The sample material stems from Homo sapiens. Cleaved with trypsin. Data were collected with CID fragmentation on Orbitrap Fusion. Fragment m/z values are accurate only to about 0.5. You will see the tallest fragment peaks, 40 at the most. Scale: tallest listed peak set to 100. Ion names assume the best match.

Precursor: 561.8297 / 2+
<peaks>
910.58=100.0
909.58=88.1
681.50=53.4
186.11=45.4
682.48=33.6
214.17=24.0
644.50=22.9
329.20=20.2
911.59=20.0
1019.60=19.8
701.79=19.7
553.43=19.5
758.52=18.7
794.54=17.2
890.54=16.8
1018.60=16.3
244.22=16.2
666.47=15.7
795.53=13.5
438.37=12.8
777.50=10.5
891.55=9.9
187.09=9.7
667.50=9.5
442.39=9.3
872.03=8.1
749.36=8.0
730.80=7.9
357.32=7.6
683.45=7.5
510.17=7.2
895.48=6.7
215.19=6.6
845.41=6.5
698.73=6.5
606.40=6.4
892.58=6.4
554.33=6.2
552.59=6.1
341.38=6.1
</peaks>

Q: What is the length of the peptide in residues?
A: Length: 10 residues.

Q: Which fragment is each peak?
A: {"244.22": "y2", "357.32": "y3", "681.50": "y6", "341.38": "y6^2+", "794.54": "y7", "909.58": "y8", "214.17": "b2", "329.20": "b3", "442.39": "b4", "438.37": "y4-H2O", "777.50": "y7-NH3", "749.36": "b7-NH3", "186.11": "a2"}

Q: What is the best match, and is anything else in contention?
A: NVDLPQVIPK
ID confidence: 99%
Also possible: -